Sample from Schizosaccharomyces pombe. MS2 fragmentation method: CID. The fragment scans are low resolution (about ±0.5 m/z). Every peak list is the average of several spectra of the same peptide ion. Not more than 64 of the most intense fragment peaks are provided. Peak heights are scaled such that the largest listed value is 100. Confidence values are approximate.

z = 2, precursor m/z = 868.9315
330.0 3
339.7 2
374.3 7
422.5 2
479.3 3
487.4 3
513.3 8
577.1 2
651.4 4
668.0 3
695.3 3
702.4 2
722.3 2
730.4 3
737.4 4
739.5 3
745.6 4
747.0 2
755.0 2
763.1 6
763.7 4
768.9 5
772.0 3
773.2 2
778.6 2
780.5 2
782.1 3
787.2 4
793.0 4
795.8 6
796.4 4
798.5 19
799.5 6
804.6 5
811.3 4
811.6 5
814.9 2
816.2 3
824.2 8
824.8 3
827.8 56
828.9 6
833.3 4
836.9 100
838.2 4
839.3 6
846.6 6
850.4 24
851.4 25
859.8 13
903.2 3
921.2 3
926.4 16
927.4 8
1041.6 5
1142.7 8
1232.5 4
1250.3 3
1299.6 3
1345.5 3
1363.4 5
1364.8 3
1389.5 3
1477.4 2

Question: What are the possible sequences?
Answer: EAM[Oxidation]SC[Carbamidomethyl]TDKPTLINLK (prob. 0.99)

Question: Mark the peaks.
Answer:
b3-18 330.0
y3 374.3
y4 487.4
b5-18 577.1
y13^2+ 768.9
y7-18 780.5
y7 798.5
y7 iso1 799.5
y14^2+ 804.6
b7 811.3
precursor-18^2+ 859.8
b8-18 921.2
y8 926.4
y8 iso1 927.4
y9 1041.6
y10 1142.7
b11-18 1232.5
b12-18 1345.5

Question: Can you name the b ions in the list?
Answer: b7.